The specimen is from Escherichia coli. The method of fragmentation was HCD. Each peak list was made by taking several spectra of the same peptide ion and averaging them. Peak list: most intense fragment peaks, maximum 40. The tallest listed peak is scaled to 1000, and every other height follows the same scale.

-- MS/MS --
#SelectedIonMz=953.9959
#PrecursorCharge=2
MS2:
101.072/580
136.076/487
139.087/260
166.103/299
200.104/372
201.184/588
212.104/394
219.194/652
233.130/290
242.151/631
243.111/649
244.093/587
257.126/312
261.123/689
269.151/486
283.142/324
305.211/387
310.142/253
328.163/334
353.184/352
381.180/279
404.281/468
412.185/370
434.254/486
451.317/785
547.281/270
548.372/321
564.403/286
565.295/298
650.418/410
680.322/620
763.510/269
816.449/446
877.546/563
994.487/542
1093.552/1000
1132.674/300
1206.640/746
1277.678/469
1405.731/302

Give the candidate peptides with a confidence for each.
[iTRAQ8plex]-EMN[Deamidated]GSLGVLAQQLQN, very strong, 99%

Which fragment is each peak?
  261.12 y2
  434.25 b1
  565.30 b2
  680.32 b3
  994.49 b7
  1093.55 b8
  1206.64 b9
  1277.68 b10
  1405.73 b11
  243.11 y2-H2O
  244.09 y2-NH3
  547.28 b2-H2O
  328.16 int. AQQ
  101.07 immonium Q
  305.21 cleaved tag

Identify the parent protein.
Uncharacterized protein YiaF (yiaF, P0ADK0), residues 113 to 127.

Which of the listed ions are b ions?
b1, b2, b3, b7, b8, b9, b10 and b11.

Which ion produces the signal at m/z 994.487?
m/z 994.487 corresponds to b7, i.e. the first 7 residues (EMNGSLG), charge 1+.

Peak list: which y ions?
y2.